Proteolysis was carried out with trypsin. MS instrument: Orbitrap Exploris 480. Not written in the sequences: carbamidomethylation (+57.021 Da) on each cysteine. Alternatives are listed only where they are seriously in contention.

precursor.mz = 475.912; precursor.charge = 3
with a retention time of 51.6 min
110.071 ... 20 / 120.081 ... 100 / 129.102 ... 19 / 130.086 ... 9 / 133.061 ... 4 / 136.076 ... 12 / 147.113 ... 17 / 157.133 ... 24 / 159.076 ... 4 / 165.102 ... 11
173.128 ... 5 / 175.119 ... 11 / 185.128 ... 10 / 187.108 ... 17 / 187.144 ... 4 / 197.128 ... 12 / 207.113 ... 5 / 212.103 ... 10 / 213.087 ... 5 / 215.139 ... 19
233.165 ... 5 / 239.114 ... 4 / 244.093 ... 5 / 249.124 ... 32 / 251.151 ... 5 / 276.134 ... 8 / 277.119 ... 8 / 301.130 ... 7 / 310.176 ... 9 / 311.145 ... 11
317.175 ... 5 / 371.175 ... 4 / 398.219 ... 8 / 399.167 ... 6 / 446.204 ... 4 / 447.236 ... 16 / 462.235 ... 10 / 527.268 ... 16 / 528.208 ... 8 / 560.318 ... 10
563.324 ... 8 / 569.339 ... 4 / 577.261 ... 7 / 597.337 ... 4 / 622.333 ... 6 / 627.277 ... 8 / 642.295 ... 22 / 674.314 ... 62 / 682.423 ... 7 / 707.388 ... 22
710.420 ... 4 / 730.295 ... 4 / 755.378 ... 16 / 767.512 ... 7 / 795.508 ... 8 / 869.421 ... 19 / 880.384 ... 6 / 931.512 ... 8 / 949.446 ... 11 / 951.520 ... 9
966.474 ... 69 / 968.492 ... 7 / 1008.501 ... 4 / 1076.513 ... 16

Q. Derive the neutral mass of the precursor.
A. The neutral mass is 1424.714 Da, from (m/z − 1.00728) × 3.

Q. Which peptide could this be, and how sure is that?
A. ALFQPNIDTHNR (confidence 99%)

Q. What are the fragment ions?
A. 110.071 -> immonium H, 120.081 -> immonium F, 157.133 -> a(2), 175.119 -> y(1), 185.128 -> b(2), 527.268 -> y(4), 642.295 -> y(5), 755.378 -> y(6), 869.421 -> y(7), 949.446 -> y(8)-NH3, 966.474 -> y(8), 1076.513 -> y(9)-H2O

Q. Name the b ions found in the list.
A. b2.

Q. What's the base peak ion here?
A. m/z 120.081 corresponds to immonium F, i.e. the immonium ion of phenylalanine.

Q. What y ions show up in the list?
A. y1, y4, y5, y6, y7 and y8.

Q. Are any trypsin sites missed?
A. None were missed.